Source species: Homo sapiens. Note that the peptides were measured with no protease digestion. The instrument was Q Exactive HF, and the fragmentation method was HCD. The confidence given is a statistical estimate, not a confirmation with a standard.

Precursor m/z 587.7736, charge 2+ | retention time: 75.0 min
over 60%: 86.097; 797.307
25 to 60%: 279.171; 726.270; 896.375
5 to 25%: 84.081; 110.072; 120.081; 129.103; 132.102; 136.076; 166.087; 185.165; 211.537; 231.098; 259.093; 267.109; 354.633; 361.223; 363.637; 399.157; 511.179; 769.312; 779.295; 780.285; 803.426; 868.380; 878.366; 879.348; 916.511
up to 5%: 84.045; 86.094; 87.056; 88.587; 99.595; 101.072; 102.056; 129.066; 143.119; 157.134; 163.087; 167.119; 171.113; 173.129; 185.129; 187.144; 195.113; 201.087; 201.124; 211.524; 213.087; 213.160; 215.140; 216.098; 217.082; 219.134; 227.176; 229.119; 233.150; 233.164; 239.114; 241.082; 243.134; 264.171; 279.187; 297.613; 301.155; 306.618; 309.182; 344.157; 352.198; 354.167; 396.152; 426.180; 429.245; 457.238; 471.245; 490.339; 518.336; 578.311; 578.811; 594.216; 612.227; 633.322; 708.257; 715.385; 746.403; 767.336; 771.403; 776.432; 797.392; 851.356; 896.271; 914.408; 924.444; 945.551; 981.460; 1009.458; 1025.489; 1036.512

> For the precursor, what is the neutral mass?
1173.533 Da, i.e. (m/z − 1.00728) × 2.

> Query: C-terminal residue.
Phenylalanine (F)

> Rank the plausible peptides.
  HEEDTNAVIF (confidence 99%)

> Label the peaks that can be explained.
84.045 = imm(E-H2O), 86.097 = imm(L/I), 87.056 = imm(N), 102.056 = imm(E), 110.072 = imm(H), 120.081 = imm(F), 143.119 = internal AV-CO, 166.087 = y1, 171.113 = internal AV, 185.165 = internal VI-CO, 213.160 = internal VI, 216.098 = internal TN, 217.082 = internal DT, 231.098 = internal EE-CO, 239.114 = a2, 241.082 = internal EE-H2O, 259.093 = internal EE, 267.109 = b2, 279.171 = y2, 297.613 = b5-H2O++, 306.618 = b5++, 354.633 = b6-H2O++, 363.637 = b6++, 396.152 = b3, 399.157 = b7++, 511.179 = b4, 594.216 = b5-H2O, 612.227 = b5, 708.257 = b6-H2O, 726.270 = b6, 769.312 = a7, 779.295 = b7-H2O, 780.285 = b7-NH3, 797.307 = b7, 868.380 = a8, 878.366 = b8-H2O, 879.348 = b8-NH3, 896.375 = b8, 981.460 = a9, 1009.458 = b9

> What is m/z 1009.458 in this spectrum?
The peak at m/z 1009.458 is assigned to b9, which represents the first 9 residues (HEEDTNAVI), charge 1+.

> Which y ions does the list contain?
y1 and y2.

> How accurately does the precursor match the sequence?
The mass error is +2.1 ppm, as the calculated m/z is 587.7724.